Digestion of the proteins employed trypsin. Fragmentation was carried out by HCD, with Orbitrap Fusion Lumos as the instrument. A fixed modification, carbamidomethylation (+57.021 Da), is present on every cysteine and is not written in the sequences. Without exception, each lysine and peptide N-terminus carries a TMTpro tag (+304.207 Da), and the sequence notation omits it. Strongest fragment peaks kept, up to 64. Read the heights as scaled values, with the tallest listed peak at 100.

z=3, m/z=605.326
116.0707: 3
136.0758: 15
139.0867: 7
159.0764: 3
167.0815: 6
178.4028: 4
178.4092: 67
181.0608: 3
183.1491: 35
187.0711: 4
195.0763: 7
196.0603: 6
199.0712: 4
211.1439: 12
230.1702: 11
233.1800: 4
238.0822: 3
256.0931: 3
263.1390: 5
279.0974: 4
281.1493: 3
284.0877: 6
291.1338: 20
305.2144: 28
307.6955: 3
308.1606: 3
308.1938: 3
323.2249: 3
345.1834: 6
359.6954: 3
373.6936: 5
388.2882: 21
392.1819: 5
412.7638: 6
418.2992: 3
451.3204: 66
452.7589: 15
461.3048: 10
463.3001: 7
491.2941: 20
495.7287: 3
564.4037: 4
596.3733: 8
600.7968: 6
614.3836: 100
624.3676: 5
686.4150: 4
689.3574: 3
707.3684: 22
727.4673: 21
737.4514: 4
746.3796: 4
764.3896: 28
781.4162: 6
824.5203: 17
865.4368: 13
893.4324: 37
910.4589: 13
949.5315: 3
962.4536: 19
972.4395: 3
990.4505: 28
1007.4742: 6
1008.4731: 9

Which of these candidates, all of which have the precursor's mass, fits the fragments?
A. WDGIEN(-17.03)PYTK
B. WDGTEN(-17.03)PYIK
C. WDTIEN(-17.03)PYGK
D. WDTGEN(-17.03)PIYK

D, sequence WDTGEN(-17.03)PIYK. Matched b and y ions: 2 for A, 9 for B, 3 for C and 11 for D.

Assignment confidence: 90%
Annotated peaks: 614.3836 (y2); 451.3204 (y1); 893.4324 (b5); 183.1491 (int PI-CO); 305.2144 (whole tag); 990.4505 (b6); 764.3896 (b4); 707.3684 (b3); 727.4673 (y3); 491.2941 (b1); 962.4536 (a6); 824.5203 (y4); 452.7589 (y5-NH3++); 136.0758 (imm. Y); 865.4368 (a5); 211.1439 (int PI); 596.3733 (y2-H2O); 195.0763 (int N(-17.03)P); 463.3001 (a1); 167.0815 (int N(-17.03)P-CO); 284.0877 (int GEN(-17.03)); 412.7638 (y4++); 746.3796 (b4-H2O); 187.0711 (int GE); 308.1606 (int N(-17.03)PI); 307.6955 (y2++); 972.4395 (b6-H2O); 689.3574 (b3-H2O); 159.0764 (int TG)